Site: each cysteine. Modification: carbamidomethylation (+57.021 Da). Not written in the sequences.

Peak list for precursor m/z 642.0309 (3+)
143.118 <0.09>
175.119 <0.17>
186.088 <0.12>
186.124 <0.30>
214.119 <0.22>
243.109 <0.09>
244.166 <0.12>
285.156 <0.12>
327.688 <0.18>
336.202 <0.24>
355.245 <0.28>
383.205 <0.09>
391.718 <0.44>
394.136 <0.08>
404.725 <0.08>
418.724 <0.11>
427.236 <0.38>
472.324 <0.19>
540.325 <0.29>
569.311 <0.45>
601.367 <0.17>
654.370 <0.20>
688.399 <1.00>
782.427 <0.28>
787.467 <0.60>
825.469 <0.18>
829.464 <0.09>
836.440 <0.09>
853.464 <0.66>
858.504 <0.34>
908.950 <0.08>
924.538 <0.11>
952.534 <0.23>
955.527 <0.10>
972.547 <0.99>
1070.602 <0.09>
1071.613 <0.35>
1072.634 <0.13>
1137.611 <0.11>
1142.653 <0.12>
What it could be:
  RVVGQNQAVNAVSEAILR, probability 0.99
PTMs: none | Formula: C81H142N28O26 | Theoretical neutral mass: 1923.0650 Da | Mass error: +3.0 ppm | Intensity explained: 90% | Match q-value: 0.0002 | Observed mass: 1923.071 Da
Fragment assignments:
688.399 → y6+
972.547 → y9+
853.464 → b8+
787.467 → y7+
569.311 → b11++
391.718 → b7++
427.236 → b8++
1071.613 → y10+
858.504 → y8+
186.124 → internal VN-CO
540.325 → b5+
355.245 → b3+
782.427 → b7+
952.534 → b9+
214.119 → internal VN
654.370 → b6+
472.324 → y4+
327.688 → b6++
825.469 → a8+
175.119 → y1+
601.367 → y5+
285.156 → internal VGQ
1142.653 → y11+
186.088 → internal GQ
924.538 → a9+
1137.611 → b11+
418.724 → b8-NH3++
955.527 → y9-NH3+
383.205 → b7-NH3++
836.440 → b8-NH3+
243.109 → internal QN

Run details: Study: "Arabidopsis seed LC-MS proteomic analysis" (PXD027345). The sample analysed here came from Arabidopsis thaliana. Conditions of this sample: strain: Columbia-0; material: germinating seeds; genotype: wild type; extract: total protein, chloroform/methanol precipitation, tryptic digest. Protein cleavage by trypsin. Precursors were fragmented using HCD; instrument: Q Exactive HF.